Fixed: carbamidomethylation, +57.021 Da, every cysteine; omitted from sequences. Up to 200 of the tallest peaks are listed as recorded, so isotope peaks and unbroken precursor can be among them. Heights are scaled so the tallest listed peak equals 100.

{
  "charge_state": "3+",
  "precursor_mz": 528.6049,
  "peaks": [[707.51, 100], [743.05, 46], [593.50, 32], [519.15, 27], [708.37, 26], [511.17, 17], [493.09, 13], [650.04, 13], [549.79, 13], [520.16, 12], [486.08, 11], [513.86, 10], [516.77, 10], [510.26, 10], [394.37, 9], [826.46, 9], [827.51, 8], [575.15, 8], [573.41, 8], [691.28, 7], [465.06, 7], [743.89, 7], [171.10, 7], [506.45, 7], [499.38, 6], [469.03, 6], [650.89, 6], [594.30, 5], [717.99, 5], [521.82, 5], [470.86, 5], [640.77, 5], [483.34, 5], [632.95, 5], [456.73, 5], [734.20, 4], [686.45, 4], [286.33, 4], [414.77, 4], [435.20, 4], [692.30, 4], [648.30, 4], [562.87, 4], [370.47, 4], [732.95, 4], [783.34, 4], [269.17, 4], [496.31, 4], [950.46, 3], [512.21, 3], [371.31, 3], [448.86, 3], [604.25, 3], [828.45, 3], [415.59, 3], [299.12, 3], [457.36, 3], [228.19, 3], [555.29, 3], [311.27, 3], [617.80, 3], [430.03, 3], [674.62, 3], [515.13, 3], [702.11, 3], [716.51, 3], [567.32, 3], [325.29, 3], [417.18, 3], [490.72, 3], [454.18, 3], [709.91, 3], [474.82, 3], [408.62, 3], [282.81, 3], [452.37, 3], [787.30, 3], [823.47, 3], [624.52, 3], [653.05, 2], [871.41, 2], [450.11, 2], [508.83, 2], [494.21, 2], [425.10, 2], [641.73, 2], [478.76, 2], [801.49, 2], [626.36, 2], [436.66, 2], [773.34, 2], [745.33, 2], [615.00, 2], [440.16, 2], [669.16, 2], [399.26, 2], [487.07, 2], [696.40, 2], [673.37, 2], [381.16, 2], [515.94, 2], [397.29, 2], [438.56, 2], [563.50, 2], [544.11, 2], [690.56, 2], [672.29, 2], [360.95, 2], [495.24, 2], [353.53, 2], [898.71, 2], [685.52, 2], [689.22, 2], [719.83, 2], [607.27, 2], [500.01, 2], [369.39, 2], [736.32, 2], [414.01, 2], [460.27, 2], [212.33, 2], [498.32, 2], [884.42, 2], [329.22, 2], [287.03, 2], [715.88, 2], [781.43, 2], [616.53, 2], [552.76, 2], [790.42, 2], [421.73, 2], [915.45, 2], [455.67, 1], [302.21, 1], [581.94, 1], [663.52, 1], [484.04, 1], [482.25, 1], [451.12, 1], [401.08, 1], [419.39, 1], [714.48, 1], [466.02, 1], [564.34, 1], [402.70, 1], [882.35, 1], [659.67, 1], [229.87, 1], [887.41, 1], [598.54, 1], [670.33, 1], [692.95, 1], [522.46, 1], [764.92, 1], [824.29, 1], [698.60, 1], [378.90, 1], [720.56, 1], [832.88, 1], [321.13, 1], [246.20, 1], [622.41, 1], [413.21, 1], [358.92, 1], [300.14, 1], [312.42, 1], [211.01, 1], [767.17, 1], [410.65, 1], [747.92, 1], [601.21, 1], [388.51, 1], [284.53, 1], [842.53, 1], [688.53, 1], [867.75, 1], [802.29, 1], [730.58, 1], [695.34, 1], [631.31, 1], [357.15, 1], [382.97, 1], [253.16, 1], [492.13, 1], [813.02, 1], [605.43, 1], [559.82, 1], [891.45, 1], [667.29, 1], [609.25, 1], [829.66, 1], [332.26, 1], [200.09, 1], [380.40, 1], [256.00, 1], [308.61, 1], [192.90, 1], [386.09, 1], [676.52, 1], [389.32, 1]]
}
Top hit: VADLSWAIMHEVGR
Match confidence: 99%
Elemental formula: C70H110N20O20S
Calculated mass: 1582.7926 Da
Matched intensity: 27%
Bonds covered: 4 of 13
Residues the ladder does not order: V1-A2, W6-R14
What each peak is:
549.79: y9^2+
593.50: y10^2+
650.04: y11^2+
707.51: y12^2+
486.08: b5
743.05: y13^2+ or b7
487.07: b5 isotope

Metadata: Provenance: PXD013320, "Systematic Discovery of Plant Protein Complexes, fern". The sample derives from Ceratopteris richardii. Experimental condition: run type: fraction series; material: frond extract; extract: native extract, size exclusion chromatography. Cleavage enzyme: trypsin. Recorded on Orbitrap Fusion. The fragment scans are low resolution (about ±0.5 m/z).